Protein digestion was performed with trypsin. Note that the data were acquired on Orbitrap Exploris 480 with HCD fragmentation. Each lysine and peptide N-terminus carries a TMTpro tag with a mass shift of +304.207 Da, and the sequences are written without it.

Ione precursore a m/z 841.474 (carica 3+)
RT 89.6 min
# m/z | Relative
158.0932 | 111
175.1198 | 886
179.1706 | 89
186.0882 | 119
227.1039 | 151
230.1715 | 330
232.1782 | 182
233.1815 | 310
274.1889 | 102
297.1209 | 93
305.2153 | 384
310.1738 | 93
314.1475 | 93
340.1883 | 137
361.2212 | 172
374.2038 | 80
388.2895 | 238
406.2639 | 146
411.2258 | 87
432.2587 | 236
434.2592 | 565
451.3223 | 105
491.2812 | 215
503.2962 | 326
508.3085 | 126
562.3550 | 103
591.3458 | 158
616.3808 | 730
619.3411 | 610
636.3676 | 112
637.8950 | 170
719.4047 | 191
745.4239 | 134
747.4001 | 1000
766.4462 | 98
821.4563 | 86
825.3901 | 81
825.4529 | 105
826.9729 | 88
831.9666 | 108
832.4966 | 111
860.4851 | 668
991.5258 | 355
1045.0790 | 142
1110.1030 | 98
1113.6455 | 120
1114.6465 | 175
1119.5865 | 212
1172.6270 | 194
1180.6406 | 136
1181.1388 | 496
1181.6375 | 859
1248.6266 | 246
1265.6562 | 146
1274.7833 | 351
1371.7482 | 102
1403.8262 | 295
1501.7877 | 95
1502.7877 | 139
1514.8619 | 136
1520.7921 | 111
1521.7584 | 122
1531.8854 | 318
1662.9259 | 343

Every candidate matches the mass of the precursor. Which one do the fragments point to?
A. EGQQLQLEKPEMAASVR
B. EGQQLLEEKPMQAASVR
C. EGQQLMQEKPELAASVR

The answer is EGQQLMQEKPELAASVR, option C.

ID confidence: secure, 99%
Matched peaks:
m/z 158.0932: y1-NH3
m/z 175.1198: y1
m/z 186.0882: internal GQ
m/z 227.1039: internal PE
m/z 274.1889: y2
m/z 305.2153: tag ion
m/z 314.1475: internal GQQ
m/z 340.1883: internal PEL
m/z 361.2212: y3
m/z 406.2639: a1
m/z 411.2258: internal PELA
m/z 432.2587: y4
m/z 434.2592: b1
m/z 491.2812: b2
m/z 503.2962: y5
m/z 562.3550: internal EK
m/z 591.3458: a3
m/z 616.3808: y6
m/z 619.3411: b3
m/z 637.8950: y9²⁺
m/z 719.4047: a4
m/z 745.4239: y7
m/z 747.4001: b4
m/z 766.4462: y11²⁺
m/z 821.4563: internal MQEK
m/z 825.4529: y8-NH3
m/z 831.9666: y12²⁺
m/z 860.4851: b5
m/z 991.5258: b6
m/z 1045.0790: y16²⁺
m/z 1119.5865: b7
m/z 1248.6266: b8
m/z 1274.7833: y9
m/z 1403.8262: y10
m/z 1514.8619: y11-NH3
m/z 1531.8854: y11
m/z 1662.9259: y12